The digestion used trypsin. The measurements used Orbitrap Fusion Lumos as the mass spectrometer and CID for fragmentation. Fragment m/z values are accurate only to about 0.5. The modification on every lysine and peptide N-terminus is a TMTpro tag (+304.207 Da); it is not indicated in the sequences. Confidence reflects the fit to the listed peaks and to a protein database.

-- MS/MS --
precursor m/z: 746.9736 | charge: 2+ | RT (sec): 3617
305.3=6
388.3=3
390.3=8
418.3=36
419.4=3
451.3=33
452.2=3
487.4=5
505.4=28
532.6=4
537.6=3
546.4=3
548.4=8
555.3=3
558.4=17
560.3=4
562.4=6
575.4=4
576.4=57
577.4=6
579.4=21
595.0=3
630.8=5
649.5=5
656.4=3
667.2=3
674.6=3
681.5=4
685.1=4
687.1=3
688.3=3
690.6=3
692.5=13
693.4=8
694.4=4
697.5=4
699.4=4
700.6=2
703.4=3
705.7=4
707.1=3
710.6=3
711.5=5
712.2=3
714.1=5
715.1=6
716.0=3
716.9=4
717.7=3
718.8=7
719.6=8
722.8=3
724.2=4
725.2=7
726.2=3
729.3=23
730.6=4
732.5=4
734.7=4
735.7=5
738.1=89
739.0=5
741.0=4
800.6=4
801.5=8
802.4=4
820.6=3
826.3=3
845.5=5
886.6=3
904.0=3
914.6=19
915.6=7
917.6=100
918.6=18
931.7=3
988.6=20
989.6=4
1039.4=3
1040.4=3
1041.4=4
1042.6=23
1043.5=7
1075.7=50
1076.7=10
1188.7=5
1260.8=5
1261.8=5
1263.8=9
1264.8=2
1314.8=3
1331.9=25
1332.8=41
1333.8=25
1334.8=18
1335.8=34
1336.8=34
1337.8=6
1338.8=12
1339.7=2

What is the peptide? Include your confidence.
LSAPQLQK
Estimated probability: 99%

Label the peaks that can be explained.
451.3 → y1
579.4 → y2
692.5 → y3
820.6 → y4
917.6 → y5
988.6 → y6
1075.7 → y7
418.3 → b1
505.4 → b2
576.4 → b3
801.5 → b5
914.6 → b6
1042.6 → b7
562.4 → y2-17
487.4 → b2-18
558.4 → b3-18
390.3 → a1
548.4 → a3
886.6 → a6
738.1 → parent-18^2+
419.4 → b1 isotope
452.2 → y1 isotope
577.4 → b3 isotope
802.4 → b5 isotope
915.6 → b6 isotope
918.6 → y5 isotope
989.6 → y6 isotope
1043.5 → b7 isotope
1076.7 → y7 isotope

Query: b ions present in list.
b1, b2, b3, b5, b6 and b7.

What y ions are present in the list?
y1, y2, y3, y4, y5, y6 and y7.

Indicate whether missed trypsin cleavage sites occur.
No, none.

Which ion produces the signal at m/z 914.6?
m/z 914.6 is assigned as b6, that is, the first 6 residues (LSAPQL), charge 1+.